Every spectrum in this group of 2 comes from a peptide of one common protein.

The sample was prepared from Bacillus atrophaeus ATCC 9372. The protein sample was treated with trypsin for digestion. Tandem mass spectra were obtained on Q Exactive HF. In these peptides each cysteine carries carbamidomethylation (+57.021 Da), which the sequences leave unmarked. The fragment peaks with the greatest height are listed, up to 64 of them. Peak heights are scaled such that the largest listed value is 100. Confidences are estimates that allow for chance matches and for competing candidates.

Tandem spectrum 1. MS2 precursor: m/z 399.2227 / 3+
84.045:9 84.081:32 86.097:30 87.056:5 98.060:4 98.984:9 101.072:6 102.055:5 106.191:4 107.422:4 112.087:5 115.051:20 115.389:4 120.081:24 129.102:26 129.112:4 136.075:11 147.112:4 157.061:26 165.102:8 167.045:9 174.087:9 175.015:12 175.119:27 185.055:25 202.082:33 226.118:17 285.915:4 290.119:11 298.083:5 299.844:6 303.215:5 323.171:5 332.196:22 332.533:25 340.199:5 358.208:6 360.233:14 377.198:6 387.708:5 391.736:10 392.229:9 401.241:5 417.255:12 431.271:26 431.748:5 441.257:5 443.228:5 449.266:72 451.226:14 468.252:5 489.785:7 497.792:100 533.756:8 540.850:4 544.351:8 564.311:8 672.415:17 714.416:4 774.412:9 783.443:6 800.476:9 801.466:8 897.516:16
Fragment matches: immonium Q-NH3 84.045, immonium K-NH3 84.081, immonium L/I 86.097, immonium N 87.056, immonium Q 101.072, immonium R-NH3 112.087, immonium R 129.112, a2 174.087, y1 175.119, b2-NH3 185.055, b2 202.082, internal PQ 226.118, y8+++ 299.844, y2 303.215, internal PPQ 323.171, y9+++ 332.196, y9+++ iso1 332.533, y3 360.233, y7-NH3++ 392.229, y4 431.271, y8++ 449.266, internal PPQQ 451.226, y9++ 497.792, y5 544.351, internal PPQQI 564.311, y6 672.415, y7-NH3 783.443, y7 800.476, y8 897.516
Candidate: SNPPQQIAGKR [near certain, 99%]

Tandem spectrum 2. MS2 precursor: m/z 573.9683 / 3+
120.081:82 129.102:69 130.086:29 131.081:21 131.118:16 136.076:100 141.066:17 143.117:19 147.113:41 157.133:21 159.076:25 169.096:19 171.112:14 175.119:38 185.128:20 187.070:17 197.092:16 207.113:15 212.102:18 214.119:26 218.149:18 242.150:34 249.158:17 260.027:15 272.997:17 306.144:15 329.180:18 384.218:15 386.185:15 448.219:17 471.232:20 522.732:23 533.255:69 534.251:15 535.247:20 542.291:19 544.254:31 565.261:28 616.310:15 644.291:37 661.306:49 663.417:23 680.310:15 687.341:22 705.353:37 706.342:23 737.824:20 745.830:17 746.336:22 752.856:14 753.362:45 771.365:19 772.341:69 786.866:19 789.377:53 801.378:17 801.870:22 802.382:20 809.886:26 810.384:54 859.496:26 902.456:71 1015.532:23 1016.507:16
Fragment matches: y1-H2O 129.102, y1-NH3 130.086, a2 131.081, immonium Y 136.076, b2-H2O 141.066, internal GL-CO 143.117, y1 147.113, internal LA-CO 157.133, b2 159.076, internal GL 171.112, internal LA 185.128, internal GE 187.070, b3-H2O 212.102, y2 218.149, internal LQ 242.150, internal AAY 306.144, y3-H2O 329.180, y7-H2O++ 386.185, y5 533.255, b7 542.291, y11-H2O++ 616.310, y6-NH3 644.291, y6 661.306, b8-H2O 687.341, b8 705.353, y7-H2O 771.365, y7-NH3 772.341, y7 789.377, y8 902.456, y9 1015.532
Candidate: ASAGLAAYILQQGEEAK [near certain, 99%]

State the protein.
Phosphoglucomutase (BATR1942_02255, A0ABN3Z9K5).

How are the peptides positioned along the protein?
ASAGLAAYILQQGEEAK (68-84), SNPPQQIAGKR (481-491).

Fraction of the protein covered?
That is 28 of 582 residues, so 5%.